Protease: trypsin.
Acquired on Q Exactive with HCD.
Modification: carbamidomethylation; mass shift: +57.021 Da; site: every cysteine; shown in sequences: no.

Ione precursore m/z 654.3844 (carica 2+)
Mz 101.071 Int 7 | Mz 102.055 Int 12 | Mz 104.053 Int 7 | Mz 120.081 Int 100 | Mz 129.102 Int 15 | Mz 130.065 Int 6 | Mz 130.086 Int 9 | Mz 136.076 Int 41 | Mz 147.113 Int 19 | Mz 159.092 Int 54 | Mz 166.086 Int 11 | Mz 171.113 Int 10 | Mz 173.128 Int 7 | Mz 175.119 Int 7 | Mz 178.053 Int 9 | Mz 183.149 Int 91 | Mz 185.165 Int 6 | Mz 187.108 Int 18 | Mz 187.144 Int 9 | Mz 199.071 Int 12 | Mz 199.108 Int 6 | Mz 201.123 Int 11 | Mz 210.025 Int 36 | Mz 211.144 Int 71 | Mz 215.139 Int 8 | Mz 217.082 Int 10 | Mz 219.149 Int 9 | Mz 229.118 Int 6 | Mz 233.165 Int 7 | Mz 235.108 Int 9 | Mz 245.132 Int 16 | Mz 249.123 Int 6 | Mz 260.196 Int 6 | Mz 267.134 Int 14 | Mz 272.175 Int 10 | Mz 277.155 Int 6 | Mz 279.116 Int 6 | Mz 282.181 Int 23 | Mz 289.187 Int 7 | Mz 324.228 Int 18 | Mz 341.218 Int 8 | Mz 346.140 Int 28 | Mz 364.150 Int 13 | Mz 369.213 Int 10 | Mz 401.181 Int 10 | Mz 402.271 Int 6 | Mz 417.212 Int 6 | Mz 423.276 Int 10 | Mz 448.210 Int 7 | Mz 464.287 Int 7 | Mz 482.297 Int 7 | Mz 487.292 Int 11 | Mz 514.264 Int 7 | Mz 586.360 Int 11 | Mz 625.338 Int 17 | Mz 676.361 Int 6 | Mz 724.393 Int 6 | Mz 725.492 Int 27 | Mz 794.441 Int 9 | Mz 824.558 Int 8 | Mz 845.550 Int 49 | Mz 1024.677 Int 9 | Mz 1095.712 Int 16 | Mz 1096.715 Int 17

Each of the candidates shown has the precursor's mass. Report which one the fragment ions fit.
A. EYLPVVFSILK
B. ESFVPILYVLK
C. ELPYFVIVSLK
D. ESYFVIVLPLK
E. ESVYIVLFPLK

B = ESFVPILYVLK. A count of matched b and y ions gives 2 for A, 6 for B, 2 for C, 3 for D and 3 for E.

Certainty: confident
Annotated peaks:
147.113 → y1+
260.196 → y2+
845.550 → y7+
423.276 → y7++
217.082 → b2+
364.150 → b3+
129.102 → y1-H2O+
130.086 → y1-NH3+
199.071 → b2-H2O+
346.140 → b3-H2O+
102.055 → a1+
324.228 → PIL internal
487.292 → PILY internal
586.360 → PILYV internal
120.081 → imm. F
136.076 → imm. Y